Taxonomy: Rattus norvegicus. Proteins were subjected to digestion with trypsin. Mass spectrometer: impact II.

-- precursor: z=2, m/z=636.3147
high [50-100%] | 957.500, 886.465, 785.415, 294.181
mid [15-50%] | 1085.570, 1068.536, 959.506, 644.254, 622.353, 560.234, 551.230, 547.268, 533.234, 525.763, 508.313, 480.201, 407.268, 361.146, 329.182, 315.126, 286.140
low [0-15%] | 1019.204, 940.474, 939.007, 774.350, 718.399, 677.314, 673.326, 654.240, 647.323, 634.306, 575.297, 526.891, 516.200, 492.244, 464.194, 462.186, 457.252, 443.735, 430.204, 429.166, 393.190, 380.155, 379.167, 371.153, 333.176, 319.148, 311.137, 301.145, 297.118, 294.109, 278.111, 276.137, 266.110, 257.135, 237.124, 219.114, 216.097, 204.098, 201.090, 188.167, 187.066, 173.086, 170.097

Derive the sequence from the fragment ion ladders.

The 2+ precursor ion, m/z 636.3147, has neutral mass 1270.615 Da.

y series, C-terminal end first, starting from the mass of water plus a proton (19.018):
y2 294.181: +275.163 = a gap that may be F + K (this step gives no order)
y3 407.268: +113.087 = L/I
y4 508.313: +101.045 = T
y5 622.353: +114.040 = N
y6 785.415: +163.062 = Y
y7 886.465: +101.050 = T
y8 957.500: +71.035 = A
y9 1085.570: +128.070 = Q
End of the y ladder to MH+: 186.05 = a gap that may be A + D, or E + G (this step gives no order)

Together the steps give (186.05 Da)QATYNTL(275.163 Da), with each open stretch written as its mass. L = Leu or Ile.

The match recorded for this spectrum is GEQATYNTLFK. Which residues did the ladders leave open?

Gap 186.05 -> GE (186.064)
Gap 275.163 -> FK (275.163)
The peptide's calculated mass is 1270.619 Da.

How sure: high
Ion assignments:
886.465: y7
785.415: y6
294.181: y2
957.500: y8
315.126: b3
622.353: y5
1068.536: y9-NH3
508.313: y4
329.182: internal NTL
1085.570: y9
407.268: y3
216.097: internal NT
492.244: internal YNTL
297.118: b3-H2O
940.474: y8-NH3
443.735: y7++
278.111: internal YN